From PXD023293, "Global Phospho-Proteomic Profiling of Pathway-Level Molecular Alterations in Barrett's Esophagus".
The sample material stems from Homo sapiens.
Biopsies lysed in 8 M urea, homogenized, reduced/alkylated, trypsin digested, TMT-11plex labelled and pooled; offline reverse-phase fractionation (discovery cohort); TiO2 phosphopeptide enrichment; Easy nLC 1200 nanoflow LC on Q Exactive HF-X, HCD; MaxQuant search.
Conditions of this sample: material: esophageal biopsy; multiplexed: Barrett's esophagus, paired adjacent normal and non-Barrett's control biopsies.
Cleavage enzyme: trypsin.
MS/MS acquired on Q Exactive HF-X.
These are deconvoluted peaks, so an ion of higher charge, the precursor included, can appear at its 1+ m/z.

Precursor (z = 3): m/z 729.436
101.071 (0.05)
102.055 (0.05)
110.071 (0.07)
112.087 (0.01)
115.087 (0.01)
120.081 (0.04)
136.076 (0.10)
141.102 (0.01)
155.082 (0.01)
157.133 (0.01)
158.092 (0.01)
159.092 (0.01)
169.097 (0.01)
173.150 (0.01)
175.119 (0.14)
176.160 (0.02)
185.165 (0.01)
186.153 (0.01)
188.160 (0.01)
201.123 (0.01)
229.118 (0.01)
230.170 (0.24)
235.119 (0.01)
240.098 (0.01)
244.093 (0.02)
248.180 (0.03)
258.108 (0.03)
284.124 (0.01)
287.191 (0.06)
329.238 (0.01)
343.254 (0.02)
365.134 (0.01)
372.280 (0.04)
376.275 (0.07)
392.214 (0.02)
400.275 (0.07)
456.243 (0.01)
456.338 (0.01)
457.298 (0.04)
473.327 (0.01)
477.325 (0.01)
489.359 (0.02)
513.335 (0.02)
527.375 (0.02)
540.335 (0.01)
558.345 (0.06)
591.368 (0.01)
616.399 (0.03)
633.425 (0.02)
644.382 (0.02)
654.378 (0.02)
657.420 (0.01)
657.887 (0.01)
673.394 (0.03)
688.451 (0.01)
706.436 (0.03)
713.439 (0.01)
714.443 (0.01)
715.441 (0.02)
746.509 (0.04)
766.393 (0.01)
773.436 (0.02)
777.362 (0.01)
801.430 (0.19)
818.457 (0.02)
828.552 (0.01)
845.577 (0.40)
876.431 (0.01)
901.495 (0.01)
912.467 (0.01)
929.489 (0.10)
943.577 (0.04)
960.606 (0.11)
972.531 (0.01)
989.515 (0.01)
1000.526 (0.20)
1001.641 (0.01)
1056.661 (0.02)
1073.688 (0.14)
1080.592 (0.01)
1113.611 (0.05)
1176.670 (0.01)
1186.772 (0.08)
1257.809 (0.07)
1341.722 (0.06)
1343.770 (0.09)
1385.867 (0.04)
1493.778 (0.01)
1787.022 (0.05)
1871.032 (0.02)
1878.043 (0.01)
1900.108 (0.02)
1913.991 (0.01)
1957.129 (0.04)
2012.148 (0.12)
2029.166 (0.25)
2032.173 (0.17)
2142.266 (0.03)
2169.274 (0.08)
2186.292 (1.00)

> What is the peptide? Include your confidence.
[TMT6plex]-GIGTNEQAIIDVLTK[TMT6plex]R (0.99)

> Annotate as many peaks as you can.
2186.29 = precursor, 845.58 = y5, 230.17 = whole tag, 1000.53 = b8, 801.43 = b6, 1073.69 = y7, 175.12 = y1, 960.61 = y6, 929.49 = b7, 1186.77 = y8, 1257.81 = y9, 400.28 = b2, 1341.72 = b11, 287.19 = b1, 558.35 = b4, 102.06 = immonium E, 1113.61 = b9, 101.07 = immonium Q, 1787.02 = y14, 372.28 = a2, 457.30 = b3, 746.51 = y4, 1385.87 = y10, 943.58 = y6-NH3, 616.40 = y3-NH3, 258.11 = int. EQ, 773.44 = a6, 244.09 = int. NE, 1056.66 = y7-NH3, 633.43 = y3, 654.38 = b5-H2O, 1900.11 = y15, 540.34 = b4-H2O, 972.53 = a8, 240.10 = int. EQ-H2O, 912.47 = b7-NH3, 158.09 = y1-NH3, 229.12 = int. ID, 828.55 = y5-NH3, 112.09 = immonium R-NH3, 901.50 = a7, 201.12 = int. ID-CO

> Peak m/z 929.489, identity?
Assignment for m/z 929.489: b7, i.e. the first 7 residues (GIGTNEQ), charge 1+.

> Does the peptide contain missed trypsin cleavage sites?
After K15; 1 in total.

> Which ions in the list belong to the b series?
b1, b2, b3, b4, b6, b7, b8, b9 and b11.

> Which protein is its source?
Annexin A8 (ANXA8, P13928), residues 36 to 51; the same sequence is also encoded elsewhere (other genes: 1).